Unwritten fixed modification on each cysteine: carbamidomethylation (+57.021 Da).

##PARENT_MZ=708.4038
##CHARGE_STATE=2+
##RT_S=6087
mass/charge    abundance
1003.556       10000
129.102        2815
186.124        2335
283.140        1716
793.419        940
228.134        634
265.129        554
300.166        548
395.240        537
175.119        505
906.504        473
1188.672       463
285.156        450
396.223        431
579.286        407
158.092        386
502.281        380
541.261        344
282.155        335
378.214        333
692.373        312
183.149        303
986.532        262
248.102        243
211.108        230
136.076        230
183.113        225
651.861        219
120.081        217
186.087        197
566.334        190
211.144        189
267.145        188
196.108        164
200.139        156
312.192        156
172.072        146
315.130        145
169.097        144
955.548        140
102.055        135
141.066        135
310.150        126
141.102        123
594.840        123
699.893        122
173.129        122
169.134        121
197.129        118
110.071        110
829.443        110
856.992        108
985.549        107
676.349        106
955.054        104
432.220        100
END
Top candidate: INGKPITIFQER
Estimated confidence: 0.99
Modifications: none
Elemental formula: C64H106N18O18
Error: -0.1 ppm
Backbone bonds with an ion: 10 of 11
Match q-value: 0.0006
Annotation:
ion	m/z
y8	1003.556
int. GK	186.124
y6	793.419
b2	228.134
int. NGK	300.166
b4-H2O	395.240
y1	175.119
y7	906.504
y10	1188.672
b3	285.156
b4-NH3	396.223
y4	579.286
y1-NH3	158.092
y8++	502.281
y5	692.373
int. PI-CO	183.149
y8-NH3	986.532
b2-NH3	211.108
y11++	651.861
immonium F	120.081
y9++	566.334
int. PI	211.144
b3-H2O	267.145
a2	200.139
int. PIT	312.192
int. NG	172.072
immonium E	102.055
y10++	594.840
p-NH3++	699.893
y8-H2O	985.549
y3	432.220

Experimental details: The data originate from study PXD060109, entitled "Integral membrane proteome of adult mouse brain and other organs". Source organism: Mus musculus. Sample details: genotype: wild type; material: skeletal muscle; extract: integral membrane fraction (carbonate-extracted); time: adult. Proteins were digested with trypsin.